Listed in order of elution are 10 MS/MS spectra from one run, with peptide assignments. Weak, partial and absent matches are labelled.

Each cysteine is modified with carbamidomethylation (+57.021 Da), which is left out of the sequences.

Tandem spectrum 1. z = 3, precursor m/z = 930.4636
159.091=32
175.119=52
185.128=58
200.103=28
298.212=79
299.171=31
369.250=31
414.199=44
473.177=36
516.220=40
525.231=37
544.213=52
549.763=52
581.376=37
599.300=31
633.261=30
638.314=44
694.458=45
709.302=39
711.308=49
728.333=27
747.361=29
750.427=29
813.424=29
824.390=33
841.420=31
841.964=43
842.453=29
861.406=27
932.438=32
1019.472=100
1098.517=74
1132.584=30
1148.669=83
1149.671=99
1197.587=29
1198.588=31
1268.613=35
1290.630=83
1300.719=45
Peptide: unknown
Measured neutral mass: 2788.369 Da
Part of the spectrum fits: AASRPVNDSAEVAQVGTISANGESEIGR, charge 3, m/z 929.13; its peaks: 175.119: y_1, 747.361: y_7, 861.406: y_8, 932.438: y_9, 1019.472: y_10, 1098.517: b_11, 1197.587: b_12, 1290.630: y_13

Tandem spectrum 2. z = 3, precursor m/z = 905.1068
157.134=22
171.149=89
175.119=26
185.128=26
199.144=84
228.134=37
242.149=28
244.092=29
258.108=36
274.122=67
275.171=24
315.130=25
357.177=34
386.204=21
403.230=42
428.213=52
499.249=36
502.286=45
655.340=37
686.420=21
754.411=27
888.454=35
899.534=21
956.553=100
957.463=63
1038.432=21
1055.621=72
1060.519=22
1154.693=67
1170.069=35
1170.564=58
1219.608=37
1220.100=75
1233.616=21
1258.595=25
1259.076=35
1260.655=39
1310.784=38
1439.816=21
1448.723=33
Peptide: none found
Measured neutral mass: 2712.299 Da

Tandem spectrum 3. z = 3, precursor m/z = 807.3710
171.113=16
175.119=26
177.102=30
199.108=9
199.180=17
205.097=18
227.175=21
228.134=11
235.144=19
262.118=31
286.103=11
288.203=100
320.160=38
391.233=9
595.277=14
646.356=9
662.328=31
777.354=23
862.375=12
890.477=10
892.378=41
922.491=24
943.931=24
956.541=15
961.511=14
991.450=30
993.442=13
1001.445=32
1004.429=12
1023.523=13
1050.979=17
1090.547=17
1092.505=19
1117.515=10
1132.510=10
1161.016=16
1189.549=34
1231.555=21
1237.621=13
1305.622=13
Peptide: no reliable match
Measured neutral mass: 2419.091 Da

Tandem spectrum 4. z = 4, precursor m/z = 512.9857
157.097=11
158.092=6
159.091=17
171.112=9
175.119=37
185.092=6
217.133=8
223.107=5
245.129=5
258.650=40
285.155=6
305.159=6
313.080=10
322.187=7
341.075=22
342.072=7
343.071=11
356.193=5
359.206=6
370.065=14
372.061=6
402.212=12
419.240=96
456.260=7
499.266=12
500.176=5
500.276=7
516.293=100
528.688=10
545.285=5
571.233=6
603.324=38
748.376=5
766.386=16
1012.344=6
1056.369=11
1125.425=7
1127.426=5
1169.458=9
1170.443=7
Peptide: unassigned
Measured neutral mass: 2047.914 Da

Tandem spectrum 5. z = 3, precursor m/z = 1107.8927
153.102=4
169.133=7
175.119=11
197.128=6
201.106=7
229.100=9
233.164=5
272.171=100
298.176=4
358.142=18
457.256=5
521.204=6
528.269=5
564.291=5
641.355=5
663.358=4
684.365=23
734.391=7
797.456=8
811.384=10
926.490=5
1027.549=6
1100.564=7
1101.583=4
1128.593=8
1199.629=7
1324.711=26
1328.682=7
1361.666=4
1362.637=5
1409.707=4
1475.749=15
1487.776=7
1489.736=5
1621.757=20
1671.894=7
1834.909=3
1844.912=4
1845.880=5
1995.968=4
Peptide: no reliable match
Measured neutral mass: 3320.656 Da

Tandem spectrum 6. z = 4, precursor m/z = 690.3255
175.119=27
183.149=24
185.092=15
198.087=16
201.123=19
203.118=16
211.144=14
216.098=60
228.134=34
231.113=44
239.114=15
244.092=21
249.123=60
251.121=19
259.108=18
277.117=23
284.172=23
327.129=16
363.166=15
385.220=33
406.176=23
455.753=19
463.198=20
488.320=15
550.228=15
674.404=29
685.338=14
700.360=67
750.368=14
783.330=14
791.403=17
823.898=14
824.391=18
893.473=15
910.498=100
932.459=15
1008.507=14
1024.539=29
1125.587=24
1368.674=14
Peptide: no reliable match
Measured neutral mass: 2757.273 Da
Part of the spectrum fits: EFFGSSQLSQFMDQTNPLSEVTHK, charge 4, m/z 690.08; its peaks: 277.117: b_2, 284.172: y_2, 385.220: y_3, 700.360: y_6, 783.330: b_7, 910.498: y_8, 1024.539: y_9, 1125.587: y_10, 1368.674: y_12

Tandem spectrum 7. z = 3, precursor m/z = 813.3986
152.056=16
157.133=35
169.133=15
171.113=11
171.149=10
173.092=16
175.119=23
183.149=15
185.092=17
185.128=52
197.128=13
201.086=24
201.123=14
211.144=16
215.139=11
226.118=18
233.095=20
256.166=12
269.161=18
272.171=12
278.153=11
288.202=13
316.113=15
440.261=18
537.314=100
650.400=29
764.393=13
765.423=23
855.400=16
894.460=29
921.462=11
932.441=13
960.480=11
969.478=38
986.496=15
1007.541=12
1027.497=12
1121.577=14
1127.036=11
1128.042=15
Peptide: no confident match
Measured neutral mass: 2437.174 Da

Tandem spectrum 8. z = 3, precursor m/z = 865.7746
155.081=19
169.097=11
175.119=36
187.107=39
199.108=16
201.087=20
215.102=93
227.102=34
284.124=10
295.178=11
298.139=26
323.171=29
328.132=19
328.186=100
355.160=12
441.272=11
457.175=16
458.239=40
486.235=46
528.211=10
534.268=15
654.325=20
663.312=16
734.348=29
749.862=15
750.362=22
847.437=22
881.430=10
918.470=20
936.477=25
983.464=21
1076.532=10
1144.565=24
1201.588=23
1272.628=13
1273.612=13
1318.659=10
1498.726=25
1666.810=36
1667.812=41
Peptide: unknown
Measured neutral mass: 2594.302 Da

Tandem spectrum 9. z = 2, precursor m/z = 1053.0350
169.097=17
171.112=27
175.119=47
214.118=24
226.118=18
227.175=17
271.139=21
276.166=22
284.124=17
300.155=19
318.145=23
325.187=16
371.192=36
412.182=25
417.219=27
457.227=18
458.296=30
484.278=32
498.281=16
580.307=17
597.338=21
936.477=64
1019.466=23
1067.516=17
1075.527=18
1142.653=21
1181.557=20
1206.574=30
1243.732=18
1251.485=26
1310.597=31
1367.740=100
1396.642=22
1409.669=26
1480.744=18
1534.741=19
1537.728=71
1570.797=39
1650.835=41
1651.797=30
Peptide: not identified
Measured neutral mass: 2104.055 Da

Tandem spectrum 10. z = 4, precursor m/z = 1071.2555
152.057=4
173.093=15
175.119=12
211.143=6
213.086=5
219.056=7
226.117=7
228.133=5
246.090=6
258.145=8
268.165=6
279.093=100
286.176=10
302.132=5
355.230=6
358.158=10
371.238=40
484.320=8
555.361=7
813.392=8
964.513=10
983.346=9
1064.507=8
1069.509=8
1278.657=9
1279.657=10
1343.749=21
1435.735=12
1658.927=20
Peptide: unknown
Measured neutral mass: 4280.993 Da

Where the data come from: Species listed for the study: Alteromonas macleodii and Ruegeria pomeroyi DSS-3. Sample conditions: strain: DSS-3; material: cells; medium: glucose + acetate. The digestion used trypsin. Instrument for these spectra: Orbitrap Fusion.